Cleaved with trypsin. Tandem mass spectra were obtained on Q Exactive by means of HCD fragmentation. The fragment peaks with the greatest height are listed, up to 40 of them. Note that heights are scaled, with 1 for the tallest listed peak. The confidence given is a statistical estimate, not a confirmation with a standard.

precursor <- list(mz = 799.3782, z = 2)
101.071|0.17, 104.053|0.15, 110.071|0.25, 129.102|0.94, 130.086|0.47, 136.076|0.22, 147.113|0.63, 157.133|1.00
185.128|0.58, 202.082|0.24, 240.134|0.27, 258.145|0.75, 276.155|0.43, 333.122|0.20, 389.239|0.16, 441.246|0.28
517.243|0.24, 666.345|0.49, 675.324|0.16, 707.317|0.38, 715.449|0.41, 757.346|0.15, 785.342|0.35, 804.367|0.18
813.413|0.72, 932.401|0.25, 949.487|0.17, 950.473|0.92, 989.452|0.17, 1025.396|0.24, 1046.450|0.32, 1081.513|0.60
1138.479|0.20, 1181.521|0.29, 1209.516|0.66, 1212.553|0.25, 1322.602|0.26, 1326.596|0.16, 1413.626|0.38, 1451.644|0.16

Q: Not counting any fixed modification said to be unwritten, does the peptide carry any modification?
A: Yes, modified as follows: deamidation on Q13.

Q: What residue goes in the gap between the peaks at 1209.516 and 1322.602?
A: The gap equals 113.086 and corresponds to leucine or isoleucine (L/I), which has a residue mass of 113.084.

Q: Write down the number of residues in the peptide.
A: A total of 14 residues.

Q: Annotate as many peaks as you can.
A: 104.053 = imm(M) | 110.071 = imm(H) | 129.102 = y1-H2O | 130.086 = y1-NH3 | 136.076 = imm(Y) | 147.113 = y1 | 157.133 = a2 | 185.128 = b2 | 202.082 = internal-SN | 258.145 = y2-H2O | 276.155 = y2 | 333.122 = internal-SNM | 389.239 = y3 | 517.243 = b5 | 666.345 = y6 | 707.317 = y12²⁺ | 757.346 = a7 | 785.342 = b7 | 813.413 = y7 | 950.473 = y8 | 1046.450 = b10 | 1081.513 = y9 | 1181.521 = a11 | 1209.516 = b11 | 1212.553 = y10 | 1322.602 = b12 | 1326.596 = y11 | 1413.626 = y12 | 1451.644 = b13

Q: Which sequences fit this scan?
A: ALSNMMHFGGYIQ[Deamidated]K - 0.99

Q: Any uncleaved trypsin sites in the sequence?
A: None were missed.

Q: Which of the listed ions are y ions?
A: y1, y2, y3, y6, y7, y8, y9, y10, y11 and y12.

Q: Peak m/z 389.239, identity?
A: At m/z 389.239: y3, corresponding to the last 3 residues (IQK), charge 1+.

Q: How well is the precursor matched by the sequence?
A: Referenced to the computed m/z of 799.3787, the error is -0.6 ppm.